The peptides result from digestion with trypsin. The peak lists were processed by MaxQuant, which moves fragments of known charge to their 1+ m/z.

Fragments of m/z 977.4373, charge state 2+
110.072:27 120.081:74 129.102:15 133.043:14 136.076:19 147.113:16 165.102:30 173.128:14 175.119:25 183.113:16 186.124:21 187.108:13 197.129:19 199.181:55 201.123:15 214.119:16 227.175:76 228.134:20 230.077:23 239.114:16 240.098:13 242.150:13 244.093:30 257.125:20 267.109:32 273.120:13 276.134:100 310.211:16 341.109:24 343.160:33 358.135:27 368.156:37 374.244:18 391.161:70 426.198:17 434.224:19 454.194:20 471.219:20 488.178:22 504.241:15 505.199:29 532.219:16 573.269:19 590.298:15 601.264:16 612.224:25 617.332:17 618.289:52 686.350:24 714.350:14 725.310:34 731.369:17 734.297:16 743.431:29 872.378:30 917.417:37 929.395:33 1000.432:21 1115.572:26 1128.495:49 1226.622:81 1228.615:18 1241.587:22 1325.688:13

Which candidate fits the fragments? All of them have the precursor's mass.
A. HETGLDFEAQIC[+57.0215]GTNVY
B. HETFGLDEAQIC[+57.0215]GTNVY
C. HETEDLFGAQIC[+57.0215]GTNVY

Option C, HETEDLFGAQIC[+57.0215]GTNVY. Compare the matched b and y ions: 6 for A, 6 for B and 9 for C.

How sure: 99%
Peak annotations:
Imm-H: 110.072
Imm-F: 120.081
Imm-C(cam): 133.043
Imm-Y: 136.076
a2: 239.114
int. GAQ: 257.125
b2: 267.109
int. GTN: 273.120
int. FGA: 276.134
b3: 368.156
b5: 612.224
b6: 725.310
b7: 872.378
b8: 929.395
b9: 1000.432
b10: 1128.495
b11: 1241.587